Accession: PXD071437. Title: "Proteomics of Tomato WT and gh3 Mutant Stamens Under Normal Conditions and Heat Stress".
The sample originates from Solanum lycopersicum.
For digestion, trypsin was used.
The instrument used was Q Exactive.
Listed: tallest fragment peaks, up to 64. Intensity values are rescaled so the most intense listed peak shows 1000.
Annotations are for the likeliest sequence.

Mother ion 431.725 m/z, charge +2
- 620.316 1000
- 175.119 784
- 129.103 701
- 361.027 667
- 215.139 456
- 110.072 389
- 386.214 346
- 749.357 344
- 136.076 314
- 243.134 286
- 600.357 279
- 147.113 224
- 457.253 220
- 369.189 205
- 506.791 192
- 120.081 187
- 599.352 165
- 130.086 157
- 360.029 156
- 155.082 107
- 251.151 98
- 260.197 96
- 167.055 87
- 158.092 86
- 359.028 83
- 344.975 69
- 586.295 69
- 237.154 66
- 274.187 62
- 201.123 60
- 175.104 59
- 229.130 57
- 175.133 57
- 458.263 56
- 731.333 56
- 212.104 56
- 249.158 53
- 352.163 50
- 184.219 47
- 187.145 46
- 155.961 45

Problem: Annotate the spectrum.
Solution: y1 +R at 175.119, y3 +PN at 386.214, y4 +A at 457.253, y4++ at 229.130, y5 +Y at 620.316, y6 +E at 749.357, b2 +IE at 243.134, y1-NH3 at 158.092, y3-NH3 at 369.189, a2 at 215.139, internal PN at 212.104, Imm-Y at 136.076

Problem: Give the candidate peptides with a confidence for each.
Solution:
1. IEYAPNR [99%]

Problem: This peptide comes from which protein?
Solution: 60S ribosomal protein L2, mitochondrial (rpl2, A0A290WL33), residues 57 to 63.

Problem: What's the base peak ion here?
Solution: Peak m/z 620.316 -> y5: the last 5 residues (YAPNR), charge 1+.

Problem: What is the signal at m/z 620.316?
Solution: Assignment for m/z 620.316: y5, i.e. the last 5 residues (YAPNR), charge 1+.